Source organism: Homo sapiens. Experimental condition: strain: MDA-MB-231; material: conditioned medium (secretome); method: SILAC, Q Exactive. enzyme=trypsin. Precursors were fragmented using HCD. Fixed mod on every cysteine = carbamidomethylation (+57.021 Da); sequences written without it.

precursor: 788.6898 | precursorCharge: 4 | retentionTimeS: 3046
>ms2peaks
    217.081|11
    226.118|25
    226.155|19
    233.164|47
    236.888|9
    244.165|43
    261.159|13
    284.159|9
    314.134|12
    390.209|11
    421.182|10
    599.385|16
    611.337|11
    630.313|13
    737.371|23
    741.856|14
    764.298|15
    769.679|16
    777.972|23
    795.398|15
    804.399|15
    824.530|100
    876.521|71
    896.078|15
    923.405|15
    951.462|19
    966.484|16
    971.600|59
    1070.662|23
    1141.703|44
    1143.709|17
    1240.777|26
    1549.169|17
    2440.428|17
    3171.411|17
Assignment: EGNKPVLFQGNTNPTDVVVAVFPKPLITR with an M+1 precursor (90%)
Modified residues: none
Share of listed intensity explained: 55%
Backbone bonds with an ion: 7 of 28
Organism: Homo sapiens
Residues the ladder does not order: E1-N13, P14-V18, P23-K24, P25-R29
Fragment ions:
599.385 y5
824.530 y7
971.600 y8
1070.662 y9
1141.703 y10
1240.777 y11
876.521 y16++
217.081 int TD
226.155 int KP
233.164 int LF-CO
261.159 int LF
314.134 int PTD
611.337 int PTDVVV